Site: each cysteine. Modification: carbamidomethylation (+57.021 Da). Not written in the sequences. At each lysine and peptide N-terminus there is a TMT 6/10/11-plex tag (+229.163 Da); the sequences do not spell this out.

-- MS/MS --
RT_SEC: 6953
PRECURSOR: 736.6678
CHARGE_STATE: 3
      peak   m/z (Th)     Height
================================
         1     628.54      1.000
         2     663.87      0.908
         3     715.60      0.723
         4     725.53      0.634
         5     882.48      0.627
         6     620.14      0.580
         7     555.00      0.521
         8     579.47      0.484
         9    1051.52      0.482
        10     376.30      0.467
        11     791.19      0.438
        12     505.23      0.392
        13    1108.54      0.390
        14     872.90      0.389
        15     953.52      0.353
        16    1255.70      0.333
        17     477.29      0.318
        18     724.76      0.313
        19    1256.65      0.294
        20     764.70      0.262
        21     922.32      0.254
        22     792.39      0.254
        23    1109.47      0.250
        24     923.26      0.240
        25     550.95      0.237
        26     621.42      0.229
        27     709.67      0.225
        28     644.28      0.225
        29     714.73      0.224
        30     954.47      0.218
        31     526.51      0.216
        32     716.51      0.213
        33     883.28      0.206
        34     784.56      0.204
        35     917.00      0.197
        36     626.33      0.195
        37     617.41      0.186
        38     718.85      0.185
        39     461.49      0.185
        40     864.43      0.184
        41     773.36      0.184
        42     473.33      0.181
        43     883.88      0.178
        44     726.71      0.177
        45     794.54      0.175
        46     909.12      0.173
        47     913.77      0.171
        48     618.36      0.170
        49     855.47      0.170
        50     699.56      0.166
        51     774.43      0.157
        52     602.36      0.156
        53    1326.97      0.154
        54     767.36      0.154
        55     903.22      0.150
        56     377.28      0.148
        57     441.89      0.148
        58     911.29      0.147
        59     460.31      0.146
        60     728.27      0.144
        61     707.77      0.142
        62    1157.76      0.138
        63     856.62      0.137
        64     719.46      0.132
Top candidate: DDPSFMEGFADM[Oxidation]DEK [99%]
Modified residues: oxidation on M12 | Chemical formula: C89[13C]8H144N18[15N]2O34S2 | Calculated mass: 2206.9804 Da | Matched intensity: 62% | Organism: Paratrimastix pyriformis | Neutral mass: 2206.982 Da
Peak annotations:
ion	m/z
b9(2+)	628.54
b10(2+)	663.87
y5	882.48
y3	620.14
b8(2+)	555.00
y8(2+)	579.47
b7	1051.52
y1	376.30
b5	791.19
y2	505.23
b8	1108.54
y6	953.52
b9	1255.70
y6(2+)	477.29
b9 isotope	1256.65
b6	922.32
b5 isotope	792.39
b8 isotope	1109.47
y7(2+)	550.95
y10(2+)	709.67
b4	644.28
y6 isotope	954.47
b7(2+)	526.51
b14(2+)	917.00
b4-H2O	626.33
y5-H2O	864.43
b5-H2O	773.36
y3-H2O	602.36
y4	767.36
y1 isotope	377.28
y5(2+)	441.89
b2	460.31
y8	1157.76

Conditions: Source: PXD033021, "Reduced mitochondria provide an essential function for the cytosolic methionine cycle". Organism: Paratrimastix pyriformis. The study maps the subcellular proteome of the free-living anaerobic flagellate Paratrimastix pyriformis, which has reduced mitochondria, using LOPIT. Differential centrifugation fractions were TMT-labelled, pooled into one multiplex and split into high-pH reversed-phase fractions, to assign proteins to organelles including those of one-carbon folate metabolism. Protease for the digest: trypsin. The instrument was Orbitrap Fusion, and the fragmentation method was CID. Fragments were measured at unit resolution, so match them within 0.5 m/z.